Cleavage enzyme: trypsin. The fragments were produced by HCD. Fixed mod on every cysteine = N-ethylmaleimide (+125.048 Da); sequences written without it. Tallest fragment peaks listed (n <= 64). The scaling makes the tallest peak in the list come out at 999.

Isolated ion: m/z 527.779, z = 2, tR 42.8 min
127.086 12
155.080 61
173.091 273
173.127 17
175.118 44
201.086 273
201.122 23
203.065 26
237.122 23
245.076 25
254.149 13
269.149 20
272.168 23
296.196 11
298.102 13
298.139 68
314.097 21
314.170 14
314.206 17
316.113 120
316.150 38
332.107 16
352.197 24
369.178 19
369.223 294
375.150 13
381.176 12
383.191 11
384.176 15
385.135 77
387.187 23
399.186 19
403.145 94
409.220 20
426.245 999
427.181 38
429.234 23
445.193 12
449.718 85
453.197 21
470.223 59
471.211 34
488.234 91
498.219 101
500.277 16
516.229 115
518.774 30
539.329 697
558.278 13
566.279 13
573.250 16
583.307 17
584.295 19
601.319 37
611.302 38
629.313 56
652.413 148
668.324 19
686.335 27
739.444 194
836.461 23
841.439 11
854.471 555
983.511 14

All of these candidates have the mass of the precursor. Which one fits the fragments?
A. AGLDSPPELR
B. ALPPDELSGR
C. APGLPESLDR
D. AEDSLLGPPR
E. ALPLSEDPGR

D: AEDSLLGPPR. Matched b and y ions: 2 for A, 3 for B, 2 for C, 15 for D and 3 for E.

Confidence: 99%
Peak annotations: 127.086: int. GP-CO | 155.080: int. GP | 173.091: a2 | 173.127: int. SL-CO | 175.118: y1 | 201.086: b2 | 201.122: int. SL | 203.065: int. DS | 245.076: int. ED | 272.168: y2 | 296.196: int. SLL-H2O | 298.102: b3-H2O | 298.139: int. DSL-H2O | 314.097: int. EDS-H2O | 314.206: int. SLL | 316.113: b3 | 316.150: int. DSL | 332.107: int. EDS | 352.197: y3-NH3 | 369.223: y3 | 375.150: a4 | 385.135: b4-H2O | 403.145: b4 | 409.220: y4-NH3 | 426.245: y4 | 429.234: int. DSLL | 445.193: int. EDSL | 488.234: a5 | 498.219: b5-H2O | 516.229: b5 | 518.774: prec-H2O(2+) | 539.329: y5 | 601.319: a6 | 611.302: b6-H2O | 629.313: b6 | 652.413: y6 | 668.324: b7-H2O | 686.335: b7 | 739.444: y7 | 836.461: y8-H2O | 854.471: y8 | 983.511: y9